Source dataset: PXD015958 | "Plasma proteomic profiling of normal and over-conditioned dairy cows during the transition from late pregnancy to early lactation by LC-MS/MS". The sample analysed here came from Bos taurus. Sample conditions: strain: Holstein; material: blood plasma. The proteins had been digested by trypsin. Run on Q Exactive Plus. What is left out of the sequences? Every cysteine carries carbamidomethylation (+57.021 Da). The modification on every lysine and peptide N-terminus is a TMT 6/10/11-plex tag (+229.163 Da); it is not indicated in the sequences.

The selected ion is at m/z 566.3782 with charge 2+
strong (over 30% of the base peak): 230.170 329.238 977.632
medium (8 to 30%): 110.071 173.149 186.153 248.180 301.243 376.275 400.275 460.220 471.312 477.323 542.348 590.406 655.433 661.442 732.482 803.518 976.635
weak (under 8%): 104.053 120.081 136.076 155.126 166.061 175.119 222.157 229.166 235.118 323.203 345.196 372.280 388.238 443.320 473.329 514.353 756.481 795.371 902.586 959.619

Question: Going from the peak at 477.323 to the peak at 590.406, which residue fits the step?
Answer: Gap: 113.083 | Match: leucine or isoleucine (L/I) | Residue mass: 113.084

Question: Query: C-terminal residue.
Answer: The residue is lysine (K).

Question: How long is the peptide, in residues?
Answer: It has 7 residues.

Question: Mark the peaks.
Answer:
ion	m/z
whole tag	230.170
a1	301.243
b1	329.238
a2	372.280
y1	376.275
b2	400.275
a3	443.320
b3	471.312
y2	477.323
a4	514.353
b4	542.348
y3	590.406
b5	655.433
y4	661.442
y5	732.482
b6	756.481
y6	803.518

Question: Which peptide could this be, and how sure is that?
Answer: VAAALTK
Match confidence: very high, 99%

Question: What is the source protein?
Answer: Hemoglobin subunit alpha (HBA, P01966), residues 63 to 69 (other genes whose proteins hold it: 2).